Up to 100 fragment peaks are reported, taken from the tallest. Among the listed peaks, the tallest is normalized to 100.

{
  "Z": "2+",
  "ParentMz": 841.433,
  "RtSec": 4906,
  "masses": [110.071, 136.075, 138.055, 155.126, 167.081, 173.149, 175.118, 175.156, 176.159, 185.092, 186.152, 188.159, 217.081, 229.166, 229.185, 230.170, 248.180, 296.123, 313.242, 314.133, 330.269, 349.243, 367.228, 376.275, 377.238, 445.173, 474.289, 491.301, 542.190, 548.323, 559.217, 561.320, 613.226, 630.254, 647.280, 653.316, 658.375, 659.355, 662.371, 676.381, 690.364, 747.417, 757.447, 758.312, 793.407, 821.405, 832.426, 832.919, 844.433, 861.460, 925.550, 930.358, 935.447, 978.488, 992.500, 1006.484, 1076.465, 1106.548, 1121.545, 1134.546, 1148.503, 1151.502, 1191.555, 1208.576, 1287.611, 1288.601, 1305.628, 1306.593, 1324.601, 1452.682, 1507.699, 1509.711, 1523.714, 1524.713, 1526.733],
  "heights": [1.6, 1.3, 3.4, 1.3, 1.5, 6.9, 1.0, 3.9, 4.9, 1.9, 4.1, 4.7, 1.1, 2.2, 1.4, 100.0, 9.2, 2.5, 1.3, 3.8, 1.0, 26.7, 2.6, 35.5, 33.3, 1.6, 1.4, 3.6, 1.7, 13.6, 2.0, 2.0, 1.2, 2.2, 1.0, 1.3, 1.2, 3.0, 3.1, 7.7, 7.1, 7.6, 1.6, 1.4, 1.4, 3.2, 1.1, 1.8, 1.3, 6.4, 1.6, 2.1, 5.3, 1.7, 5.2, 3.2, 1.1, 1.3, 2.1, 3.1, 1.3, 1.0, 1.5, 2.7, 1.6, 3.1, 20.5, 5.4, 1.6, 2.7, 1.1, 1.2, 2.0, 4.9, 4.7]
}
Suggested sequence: (tmt)-FPSEMNAQGDK(tmt) (prob. 99%)
Modified residues: a TMT 6/10/11-plex tag on the N-terminus and a TMT 6/10/11-plex tag on K11; Elemental formula: C67[13C]8H118N16[15N]2O23S; Calculated monoisotopic mass: 1680.8547 Da; Source protein: Testin (Tes, P47226); Protein positions: 199-209; Protein's organism: Mus musculus; Measured neutral mass: 1680.851 Da; Order taken from the database: none
Ions assigned:
int(PS-H2O) 167.081
int(PS) 185.092
int(SE) 217.081
tag ion 230.170
int(PSE-H2O) 296.123
int(PSE) 314.133
a1 349.243
y1 376.275
b1 377.238
int(PSEM) 445.173
b2 474.289
y2 491.301
y3 548.323
int(PSEMN) 559.217
b3 561.320
int(PSEMNA) 630.254
y10^2 653.316
y4-H2O 658.375
y4-NH3 659.355
a4 662.371
y4 676.381
b4 690.364
y5 747.417
a5 793.407
b5 821.405
parent-H2O^2 832.426
parent-NH3^2 832.919
y6-NH3 844.433
y6 861.460
b6 935.447
a7 978.488
y7 992.500
b7 1006.484
a8 1106.548
y8 1121.545
b8 1134.546
b9 1191.555
y9 1208.576
y10-H2O 1287.611
y10 1305.628
b10 1306.593

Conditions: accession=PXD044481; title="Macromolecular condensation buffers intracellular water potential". In terms of species, the sample is from Mus musculus. Experimental condition: material: primary lung fibroblasts; tmt channels: control, hypoosmotic, hyperosmotic, low temperature, high temperature (duplicates) mixed in one run. The protein sample was treated with trypsin for digestion. Mass spectrometer: Q Exactive. Fragmentation method: HCD.